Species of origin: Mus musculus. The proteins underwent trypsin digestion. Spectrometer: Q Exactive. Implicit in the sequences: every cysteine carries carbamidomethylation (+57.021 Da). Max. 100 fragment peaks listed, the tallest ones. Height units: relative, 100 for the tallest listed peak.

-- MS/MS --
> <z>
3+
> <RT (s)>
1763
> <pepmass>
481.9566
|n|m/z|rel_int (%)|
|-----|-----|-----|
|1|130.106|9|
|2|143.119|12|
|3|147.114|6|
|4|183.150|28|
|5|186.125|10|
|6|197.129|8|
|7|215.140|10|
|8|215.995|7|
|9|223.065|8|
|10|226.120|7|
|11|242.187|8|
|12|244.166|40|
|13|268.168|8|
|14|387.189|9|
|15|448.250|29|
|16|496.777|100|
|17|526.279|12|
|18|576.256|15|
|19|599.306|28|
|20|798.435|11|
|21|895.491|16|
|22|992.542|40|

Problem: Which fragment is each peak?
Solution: y1 +K at 147.11 | y2 +P at 244.17 | y5 +PEE at 599.31 | y7 +KA at 798.44 | y8 +P at 895.49 | y8^2 at 448.25 | y9 +P at 992.54 | y9^2 at 496.78 | b2 +LK at 242.19

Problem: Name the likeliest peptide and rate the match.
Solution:
  LKPLPPKAPEEPK (firm, 99%)

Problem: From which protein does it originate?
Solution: Titin (Ttn, A2ASS6), residues 10705 to 10717.

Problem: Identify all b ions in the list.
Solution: b2.

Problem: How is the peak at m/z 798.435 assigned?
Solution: Peak at m/z 798.435, assigned y7: the last 7 residues (KAPEEPK), charge 1+.

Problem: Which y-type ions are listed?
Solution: y1, y2, y5, y7, y8 and y9.